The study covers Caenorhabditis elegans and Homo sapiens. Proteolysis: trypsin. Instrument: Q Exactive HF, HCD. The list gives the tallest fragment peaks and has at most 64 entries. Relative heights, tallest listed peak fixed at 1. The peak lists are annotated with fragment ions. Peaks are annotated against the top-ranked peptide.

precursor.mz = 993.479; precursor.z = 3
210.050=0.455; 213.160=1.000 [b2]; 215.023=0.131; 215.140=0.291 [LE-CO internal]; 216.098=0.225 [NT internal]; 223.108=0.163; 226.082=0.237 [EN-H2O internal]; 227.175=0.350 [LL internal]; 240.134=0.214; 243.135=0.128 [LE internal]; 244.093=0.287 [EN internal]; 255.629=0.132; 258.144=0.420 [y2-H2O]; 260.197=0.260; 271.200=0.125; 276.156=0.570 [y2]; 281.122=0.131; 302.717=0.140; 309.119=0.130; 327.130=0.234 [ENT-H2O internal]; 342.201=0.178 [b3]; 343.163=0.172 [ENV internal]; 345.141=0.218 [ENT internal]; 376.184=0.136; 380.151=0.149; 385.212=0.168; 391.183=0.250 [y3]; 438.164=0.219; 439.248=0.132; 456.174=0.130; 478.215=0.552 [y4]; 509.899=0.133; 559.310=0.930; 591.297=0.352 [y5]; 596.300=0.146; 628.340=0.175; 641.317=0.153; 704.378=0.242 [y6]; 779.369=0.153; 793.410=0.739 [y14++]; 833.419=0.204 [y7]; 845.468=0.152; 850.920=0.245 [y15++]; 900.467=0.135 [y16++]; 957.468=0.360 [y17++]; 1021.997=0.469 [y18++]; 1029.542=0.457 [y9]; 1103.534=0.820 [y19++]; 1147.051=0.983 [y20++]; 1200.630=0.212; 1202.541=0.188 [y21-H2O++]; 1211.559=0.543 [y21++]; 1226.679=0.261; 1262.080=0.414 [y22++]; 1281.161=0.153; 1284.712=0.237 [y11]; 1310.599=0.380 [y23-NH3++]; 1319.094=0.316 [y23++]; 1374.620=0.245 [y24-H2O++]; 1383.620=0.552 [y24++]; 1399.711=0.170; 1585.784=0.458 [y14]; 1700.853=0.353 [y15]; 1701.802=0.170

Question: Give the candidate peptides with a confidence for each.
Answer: VLENTESYENVDGEDRVPVELLSDEK
Certainty: near certain

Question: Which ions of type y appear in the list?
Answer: y2, y3, y4, y5, y6, y7, y9, y11, y14, y15, y16, y17, y18, y19, y20, y21, y22, y23 and y24.

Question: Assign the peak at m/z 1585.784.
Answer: mz=1585.784; ion=y14; description=the last 14 residues (GEDRVPVELLSDEK), charge 1+

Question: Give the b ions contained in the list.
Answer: b2 and b3.